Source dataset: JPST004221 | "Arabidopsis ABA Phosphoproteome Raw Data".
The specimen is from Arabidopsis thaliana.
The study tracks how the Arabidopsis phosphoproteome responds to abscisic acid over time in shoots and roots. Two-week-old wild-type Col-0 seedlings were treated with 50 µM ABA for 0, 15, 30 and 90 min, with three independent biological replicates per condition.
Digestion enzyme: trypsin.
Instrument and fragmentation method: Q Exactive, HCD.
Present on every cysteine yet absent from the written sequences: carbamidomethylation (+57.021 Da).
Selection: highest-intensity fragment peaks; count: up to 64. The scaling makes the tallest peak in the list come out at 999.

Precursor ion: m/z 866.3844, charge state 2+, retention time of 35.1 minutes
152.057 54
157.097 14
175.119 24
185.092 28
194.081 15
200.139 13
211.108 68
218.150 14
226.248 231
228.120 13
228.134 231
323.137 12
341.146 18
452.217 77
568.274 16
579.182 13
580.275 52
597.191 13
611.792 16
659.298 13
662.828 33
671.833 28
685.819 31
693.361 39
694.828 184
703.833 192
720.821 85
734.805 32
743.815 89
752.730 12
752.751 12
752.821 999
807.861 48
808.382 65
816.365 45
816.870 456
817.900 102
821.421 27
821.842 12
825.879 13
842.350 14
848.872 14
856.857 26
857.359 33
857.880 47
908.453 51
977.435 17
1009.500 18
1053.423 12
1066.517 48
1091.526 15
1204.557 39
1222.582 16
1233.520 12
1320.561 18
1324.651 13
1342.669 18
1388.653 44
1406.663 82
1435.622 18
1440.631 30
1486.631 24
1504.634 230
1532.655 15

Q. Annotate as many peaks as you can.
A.
* 752.821 = y14++
* 228.134 = b2+
* 1504.634 = y14+
* 703.833 = y14-H3PO4++
* 743.815 = y14-H2O++
* 720.821 = y14-CH4SO++
* 1406.663 = y14-H3PO4+
* 452.217 = y4+
* 211.108 = b2-NH3+
* 580.275 = y5+
* 908.453 = y8+
* 1066.517 = y10+
* 857.880 = precursor-NH3++
* 693.361 = y6+
* 1440.631 = y14-CH4SO+
* 185.092 = PS internal
* 821.421 = y7+
* 1486.631 = y14-H2O+
* 1320.561 = y12+
* 1009.500 = y9+
* 611.792 = y12-H3PO4++
* 1222.582 = y12-H3PO4+
* 568.274 = b6-H3PO4+
* 157.097 = PS-CO internal
* 218.150 = y2+
* 597.191 = PSSS(+79.97)GT internal
* 200.139 = a2+
* 1233.520 = y11+

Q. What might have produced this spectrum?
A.
- VQPSSS(+79.97)GTSQLQSM(+15.99)AK, probability 95%
- VQPSS(+79.97)SGTSQLQSM(+15.99)AK, probability 5%

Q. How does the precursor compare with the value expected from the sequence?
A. The theoretical m/z is 866.3846, which gives an error of -0.2 ppm.